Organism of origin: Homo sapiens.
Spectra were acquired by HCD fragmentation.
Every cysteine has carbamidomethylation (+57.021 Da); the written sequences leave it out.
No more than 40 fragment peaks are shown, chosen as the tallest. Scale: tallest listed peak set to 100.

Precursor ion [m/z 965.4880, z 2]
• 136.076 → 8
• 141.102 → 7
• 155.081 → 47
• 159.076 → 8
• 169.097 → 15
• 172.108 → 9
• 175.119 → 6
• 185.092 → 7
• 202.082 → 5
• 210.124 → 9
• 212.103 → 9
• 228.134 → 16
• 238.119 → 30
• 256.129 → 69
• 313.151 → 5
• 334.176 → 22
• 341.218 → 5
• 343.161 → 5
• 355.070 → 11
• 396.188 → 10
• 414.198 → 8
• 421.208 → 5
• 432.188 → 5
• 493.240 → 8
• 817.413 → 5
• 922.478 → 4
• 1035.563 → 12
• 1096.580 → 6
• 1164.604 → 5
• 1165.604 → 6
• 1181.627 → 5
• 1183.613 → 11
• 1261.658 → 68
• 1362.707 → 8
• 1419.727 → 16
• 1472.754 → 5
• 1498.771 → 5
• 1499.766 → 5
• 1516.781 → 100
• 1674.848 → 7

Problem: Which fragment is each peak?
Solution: y_3 334.176; y_4 421.208; y_8 922.478; y_9 1035.563; y_13 1419.727; y_14 1516.781; y_16 1674.848; b_2 159.076; b_3 256.129; b_4 313.151; b_5 414.198; b_12 1164.604; b_13 1261.658; b_14 1362.707; y_14-18 1498.771; y_14-17 1499.766; b_3-18 238.119; b_5-18 396.188; b_6-18 493.240; a_3 228.134; int(PA-28) 141.102; int(PG) 155.081; int(PA) 169.097; int(SP) 185.092; int(SPGT) 343.161; b_12 iso1 1165.604

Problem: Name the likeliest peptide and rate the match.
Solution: ASPGTPGTPELRPTFSPAF - firm, 99%

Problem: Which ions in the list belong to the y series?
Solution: y3, y4, y8, y9, y13, y14 and y16.

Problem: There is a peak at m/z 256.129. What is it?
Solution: mz=256.129; ion=b_3; description=the first 3 residues (ASP), charge 1+